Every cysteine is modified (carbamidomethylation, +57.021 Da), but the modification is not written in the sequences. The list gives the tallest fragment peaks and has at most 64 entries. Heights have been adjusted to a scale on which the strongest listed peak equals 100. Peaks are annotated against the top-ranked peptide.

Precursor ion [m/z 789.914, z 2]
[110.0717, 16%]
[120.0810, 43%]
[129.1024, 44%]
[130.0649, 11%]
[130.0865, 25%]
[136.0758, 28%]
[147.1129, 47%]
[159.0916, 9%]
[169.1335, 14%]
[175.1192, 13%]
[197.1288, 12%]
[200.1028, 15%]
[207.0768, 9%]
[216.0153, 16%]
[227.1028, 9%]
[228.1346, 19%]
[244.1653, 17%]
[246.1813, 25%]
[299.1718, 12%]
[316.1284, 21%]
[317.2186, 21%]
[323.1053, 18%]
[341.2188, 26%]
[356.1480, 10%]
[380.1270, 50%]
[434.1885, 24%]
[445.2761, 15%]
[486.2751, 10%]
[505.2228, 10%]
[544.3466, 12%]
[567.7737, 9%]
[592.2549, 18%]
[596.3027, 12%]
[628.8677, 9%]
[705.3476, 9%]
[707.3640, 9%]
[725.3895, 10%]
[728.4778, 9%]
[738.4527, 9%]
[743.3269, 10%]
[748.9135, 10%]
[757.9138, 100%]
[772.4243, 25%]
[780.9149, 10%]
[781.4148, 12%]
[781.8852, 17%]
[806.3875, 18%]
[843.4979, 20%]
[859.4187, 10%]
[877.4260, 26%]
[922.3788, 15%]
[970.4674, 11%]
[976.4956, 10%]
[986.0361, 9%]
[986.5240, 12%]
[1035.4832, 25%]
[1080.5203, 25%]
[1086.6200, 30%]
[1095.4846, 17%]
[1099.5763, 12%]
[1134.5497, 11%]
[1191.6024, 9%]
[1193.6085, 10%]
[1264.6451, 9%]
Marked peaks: 147.1129 y1 +K, 246.1813 y2 +V, 317.2186 y3 +A, 445.2761 y4 +Q, 544.3466 y5 +V, 728.4778 y7 +AI, 843.4979 y8 +D, 1086.6200 y10 +DK, 628.8677 y12 2+ +GI, 323.1053 b2 +[+27.9949]-M[+15.9949]F, 380.1270 b3 +G, 1035.4832 b9, 1134.5497 b10 +V, 567.7737 b10 2+, 129.1024 y1-H2O, 130.0865 y1-NH3, 316.1284 b3-CH4SO, 757.9138 p-CH4SO 2+, 780.9149 p-H2O 2+, 299.1718 VQA internal, 341.2188 IVQ internal, 120.0810 imm. F, 781.4148 p-H2O 2+ M+1
Proposed peptide: [+27.9949]-M[+15.9949]FGIDKDAIVQAVK [0.85]
Modified residues: formylation on the N-terminus and oxidation on M1
Elemental formula: C70H115N17O22S
Theoretical neutral mass: 1577.8123 Da
Share of listed intensity explained: 51%
Bonds covered: 10 of 13
Protein: Transketolase (Tkt, P40142)
Residues: 604-617
Measured neutral mass: 1577.813 Da

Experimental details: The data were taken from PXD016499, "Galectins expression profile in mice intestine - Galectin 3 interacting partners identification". Sample species: Mus musculus. Experimental condition: strain: C57BL/6; material: jejunum enterocytes. The proteins were cleaved with trypsin. Fragmentation by HCD.